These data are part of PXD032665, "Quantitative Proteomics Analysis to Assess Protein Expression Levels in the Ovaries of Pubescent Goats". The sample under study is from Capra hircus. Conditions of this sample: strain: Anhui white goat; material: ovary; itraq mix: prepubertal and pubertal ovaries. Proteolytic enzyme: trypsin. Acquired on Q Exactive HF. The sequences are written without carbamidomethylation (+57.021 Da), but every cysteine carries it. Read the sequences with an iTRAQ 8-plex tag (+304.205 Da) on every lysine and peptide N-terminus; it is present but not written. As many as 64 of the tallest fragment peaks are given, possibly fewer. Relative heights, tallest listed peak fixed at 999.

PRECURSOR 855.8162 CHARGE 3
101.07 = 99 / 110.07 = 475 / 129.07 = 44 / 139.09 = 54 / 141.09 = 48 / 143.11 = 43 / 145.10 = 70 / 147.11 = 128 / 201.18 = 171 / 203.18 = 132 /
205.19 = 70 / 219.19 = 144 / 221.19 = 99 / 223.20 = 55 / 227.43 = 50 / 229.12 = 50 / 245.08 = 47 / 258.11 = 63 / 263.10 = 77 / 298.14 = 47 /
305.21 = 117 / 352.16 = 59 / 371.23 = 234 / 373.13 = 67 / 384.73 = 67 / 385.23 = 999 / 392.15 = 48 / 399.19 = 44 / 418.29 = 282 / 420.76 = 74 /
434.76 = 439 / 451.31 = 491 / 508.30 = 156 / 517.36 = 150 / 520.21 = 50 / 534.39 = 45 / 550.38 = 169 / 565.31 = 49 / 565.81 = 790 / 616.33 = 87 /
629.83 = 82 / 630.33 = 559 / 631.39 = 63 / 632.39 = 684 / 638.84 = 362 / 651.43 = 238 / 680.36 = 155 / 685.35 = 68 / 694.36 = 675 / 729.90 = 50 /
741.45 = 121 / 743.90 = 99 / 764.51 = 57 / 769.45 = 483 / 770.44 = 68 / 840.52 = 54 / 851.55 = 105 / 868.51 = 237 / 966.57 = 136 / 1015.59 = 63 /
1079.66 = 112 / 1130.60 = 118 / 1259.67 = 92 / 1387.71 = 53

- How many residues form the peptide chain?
  The peptide has 17 residues.

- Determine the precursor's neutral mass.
  2564.427 Da, from (m/z − 1.00728) × 3.

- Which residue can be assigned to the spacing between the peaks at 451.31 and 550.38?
  The match is valine (V): gap 99.07, residue mass 99.07.

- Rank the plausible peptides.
  #1 LVDHVFDEQVIDSLTVK (confident, 99%)

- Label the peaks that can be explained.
  m/z 451.31: y1 +K
m/z 550.38: y2 +V
m/z 651.43: y3 +T
m/z 764.51: y4 +L
m/z 851.55: y5 +S
m/z 966.57: y6 +D
m/z 1079.66: y7 +I
m/z 418.29: b1 +L
m/z 517.36: b2 +V
m/z 632.39: b3 +D
m/z 769.45: b4 +H
m/z 385.23: b4²⁺
m/z 868.51: b5 +V
m/z 434.76: b5²⁺
m/z 1015.59: b6 +F
m/z 508.30: b6²⁺
m/z 1130.60: b7 +D
m/z 565.81: b7²⁺
m/z 1259.67: b8 +E
m/z 630.33: b8²⁺
m/z 1387.71: b9 +Q
m/z 694.36: b9²⁺
m/z 743.90: b10²⁺ +V
m/z 685.35: b9-H2O²⁺
m/z 741.45: a4
m/z 840.52: a5
m/z 229.12: int. ID
m/z 245.08: int. DE
m/z 258.11: int. EQ
m/z 263.10: int. FD
m/z 373.13: int. DEQ
m/z 392.15: int. FDE
m/z 101.07: imm Q
m/z 110.07: imm H
m/z 305.21: intact tag

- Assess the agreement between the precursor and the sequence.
  The error is -1.7 ppm relative to the theoretical m/z of 855.8177.

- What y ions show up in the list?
  y1, y2, y3, y4, y5, y6 and y7.

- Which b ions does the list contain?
  b1, b2, b3, b4, b5, b6, b7, b8, b9 and b10.

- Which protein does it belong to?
  Dolichyl-diphosphooligosaccharide--protein glycosyltransferase subunit 1 (A0A8C2RU68), residues 527 to 543; it is shared, with other genes numbering 2.